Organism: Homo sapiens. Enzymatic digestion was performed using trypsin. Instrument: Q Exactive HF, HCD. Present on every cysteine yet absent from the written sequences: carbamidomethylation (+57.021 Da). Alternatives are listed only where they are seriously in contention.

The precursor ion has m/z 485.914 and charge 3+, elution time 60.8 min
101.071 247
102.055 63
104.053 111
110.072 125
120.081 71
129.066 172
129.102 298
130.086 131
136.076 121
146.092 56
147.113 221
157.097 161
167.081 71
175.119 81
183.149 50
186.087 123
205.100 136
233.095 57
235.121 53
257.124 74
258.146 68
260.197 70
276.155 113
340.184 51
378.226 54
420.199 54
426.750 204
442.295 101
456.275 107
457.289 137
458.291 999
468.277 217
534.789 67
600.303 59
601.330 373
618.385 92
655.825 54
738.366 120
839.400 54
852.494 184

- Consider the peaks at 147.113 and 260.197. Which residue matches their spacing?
  A gap of 113.084 fits leucine or isoleucine (L/I), residue mass 113.084.

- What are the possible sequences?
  {"AGQMSEPHSGLTLK": 0.99}

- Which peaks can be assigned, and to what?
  [(101.071, "a2"), (102.055, "E immonium"), (104.053, "M immonium"), (110.072, "H immonium"), (129.066, "b2"), (129.102, "y1-18"), (130.086, "y1-17"), (147.113, "y1"), (257.124, "b3"), (258.146, "internal SGL"), (260.197, "y2"), (378.226, "y7^2+"), (426.750, "y8^2+"), (534.789, "y10^2+"), (600.303, "y11^2+"), (618.385, "y6"), (655.825, "y12-17^2+"), (852.494, "y8")]

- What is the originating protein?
  Adhesion G protein-coupled receptor B3 (ADGRB3, O60242), residues 1062 to 1075.